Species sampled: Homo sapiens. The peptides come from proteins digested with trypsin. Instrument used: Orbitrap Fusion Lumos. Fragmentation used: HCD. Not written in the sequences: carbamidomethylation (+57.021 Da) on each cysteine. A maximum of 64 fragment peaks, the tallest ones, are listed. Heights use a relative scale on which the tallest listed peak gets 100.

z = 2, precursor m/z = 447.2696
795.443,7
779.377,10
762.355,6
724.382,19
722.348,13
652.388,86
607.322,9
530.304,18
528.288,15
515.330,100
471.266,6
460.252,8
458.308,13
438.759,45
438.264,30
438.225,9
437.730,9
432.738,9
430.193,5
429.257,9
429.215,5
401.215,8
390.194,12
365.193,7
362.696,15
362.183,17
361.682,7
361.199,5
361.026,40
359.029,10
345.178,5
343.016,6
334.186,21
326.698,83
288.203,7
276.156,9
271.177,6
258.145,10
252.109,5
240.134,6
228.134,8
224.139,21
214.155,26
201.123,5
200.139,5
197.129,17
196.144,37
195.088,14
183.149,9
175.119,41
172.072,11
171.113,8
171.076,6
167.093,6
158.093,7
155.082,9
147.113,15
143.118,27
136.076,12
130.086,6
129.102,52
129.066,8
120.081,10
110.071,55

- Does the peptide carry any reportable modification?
  Negative.

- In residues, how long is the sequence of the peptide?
  A total of 8 residues.

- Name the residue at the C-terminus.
  Arginine [R].

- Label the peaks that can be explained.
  [(175.119, "y1"), (288.203, "y2"), (458.308, "y4"), (515.330, "y5"), (652.388, "y6"), (326.698, "y6 2+"), (158.093, "y1-NH3"), (271.177, "y2-NH3"), (224.139, "b2-H2O"), (361.199, "b3-H2O"), (362.183, "b3-NH3"), (214.155, "a2"), (438.264, "parent-H2O 2+"), (438.759, "parent-NH3 2+"), (143.118, "internal GI-CO"), (167.093, "internal HG-CO"), (171.113, "internal GI"), (195.088, "internal HG"), (228.134, "internal GGI"), (252.109, "internal HGG"), (365.193, "internal IHGG"), (110.071, "imm H")]

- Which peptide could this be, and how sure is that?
  1. QIHGGILR [confident, 99%]